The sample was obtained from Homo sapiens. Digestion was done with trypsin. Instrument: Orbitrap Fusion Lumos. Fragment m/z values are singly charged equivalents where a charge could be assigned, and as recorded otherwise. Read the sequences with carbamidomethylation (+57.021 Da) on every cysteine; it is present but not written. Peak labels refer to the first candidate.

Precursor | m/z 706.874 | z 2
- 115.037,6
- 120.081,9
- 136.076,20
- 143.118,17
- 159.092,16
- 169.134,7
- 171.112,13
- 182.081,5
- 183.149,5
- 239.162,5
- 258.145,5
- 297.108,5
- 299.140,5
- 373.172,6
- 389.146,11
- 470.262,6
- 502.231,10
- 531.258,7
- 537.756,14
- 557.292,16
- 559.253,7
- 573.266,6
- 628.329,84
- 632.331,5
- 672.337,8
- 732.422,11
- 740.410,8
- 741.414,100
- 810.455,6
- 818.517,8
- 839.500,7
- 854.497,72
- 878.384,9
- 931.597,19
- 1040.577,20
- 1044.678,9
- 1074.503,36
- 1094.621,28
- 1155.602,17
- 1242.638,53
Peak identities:
143.118 → a2+
159.092 → W immonium
171.112 → b2+
258.145 → b3+
373.172 → b4+
389.146 → int(SDW)
470.262 → y4+
502.231 → int(SDWL)
531.258 → a5+
557.292 → y5+
559.253 → b5+
628.329 → y6+
672.337 → b6+
741.414 → y7+
854.497 → y8+
1040.577 → y9+
1155.602 → y10+
1242.638 → y11+
Assignment: AVSDWLIASVEGR[Label:13C(6)15N(4)] (very strong)
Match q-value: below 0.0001 | Protein: BOS complex subunit NCLN (NCLN, Q969V3) | Location: 195-207 | Organism: Homo sapiens | Measured neutral mass: 1411.733 Da | Order not fixed by the main ion series: A1-V2, V10-R13